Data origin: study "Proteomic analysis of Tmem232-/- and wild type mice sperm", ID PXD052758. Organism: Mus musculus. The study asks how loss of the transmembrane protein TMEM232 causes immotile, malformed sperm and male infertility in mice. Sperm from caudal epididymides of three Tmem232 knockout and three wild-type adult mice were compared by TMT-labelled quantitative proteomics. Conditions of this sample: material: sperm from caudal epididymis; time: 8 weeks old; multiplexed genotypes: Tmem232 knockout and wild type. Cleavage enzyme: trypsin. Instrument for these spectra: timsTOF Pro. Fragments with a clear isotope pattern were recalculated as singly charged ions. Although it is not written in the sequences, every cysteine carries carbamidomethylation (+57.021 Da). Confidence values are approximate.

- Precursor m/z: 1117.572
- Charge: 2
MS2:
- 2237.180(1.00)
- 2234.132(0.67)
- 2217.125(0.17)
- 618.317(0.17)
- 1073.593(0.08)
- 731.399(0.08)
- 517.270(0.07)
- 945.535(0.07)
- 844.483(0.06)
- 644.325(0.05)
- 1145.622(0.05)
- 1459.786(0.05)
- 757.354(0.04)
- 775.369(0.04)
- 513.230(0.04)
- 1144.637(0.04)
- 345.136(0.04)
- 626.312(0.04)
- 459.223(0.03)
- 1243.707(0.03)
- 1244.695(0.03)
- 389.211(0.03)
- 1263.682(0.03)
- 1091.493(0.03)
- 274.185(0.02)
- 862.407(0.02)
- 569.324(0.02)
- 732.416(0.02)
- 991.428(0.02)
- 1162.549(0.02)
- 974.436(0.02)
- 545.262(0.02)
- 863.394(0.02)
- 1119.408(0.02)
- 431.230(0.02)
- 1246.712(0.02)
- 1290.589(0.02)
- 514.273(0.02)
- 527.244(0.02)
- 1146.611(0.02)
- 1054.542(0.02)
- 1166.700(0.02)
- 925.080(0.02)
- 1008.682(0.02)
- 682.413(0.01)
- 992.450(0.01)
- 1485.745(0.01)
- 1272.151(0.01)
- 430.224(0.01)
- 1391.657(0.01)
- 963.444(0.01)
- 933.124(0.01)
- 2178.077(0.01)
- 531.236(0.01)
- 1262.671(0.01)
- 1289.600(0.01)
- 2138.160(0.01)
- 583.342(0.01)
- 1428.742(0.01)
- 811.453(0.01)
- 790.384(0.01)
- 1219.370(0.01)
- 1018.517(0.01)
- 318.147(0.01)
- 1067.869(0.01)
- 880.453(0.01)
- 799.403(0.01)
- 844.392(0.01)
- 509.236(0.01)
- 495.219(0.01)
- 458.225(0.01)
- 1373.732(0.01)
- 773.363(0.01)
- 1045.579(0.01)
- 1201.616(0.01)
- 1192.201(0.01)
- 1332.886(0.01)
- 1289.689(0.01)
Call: TGDAISVMSEVAQTLLTQDVR
Confidence: 0.99
Close rivals: none found
Intensity explained: 47%
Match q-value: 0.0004
Order not fixed by the main ion series: T1-A4, V20-R21
Peak annotations: y2 274.185, internal SVM 318.147, b4 345.136, y3 389.211, internal ISVM 431.230, b5 458.225, y4 517.270, b6-H2O 527.244, b6 545.262, y5 618.317, b7-H2O 626.312, b7 644.325, y6 731.399, b8-H2O 757.354, b8 775.369, b9-H2O 844.392, y7 844.483, b9 862.407, y16-NH3²⁺ 880.453, y8 945.535, a10 963.444, b10 991.428, y9 1073.593, y10 1144.637, y11 1243.707, b13 1289.600, y13 1459.786, b15-H2O 1485.745, precursor 2234.132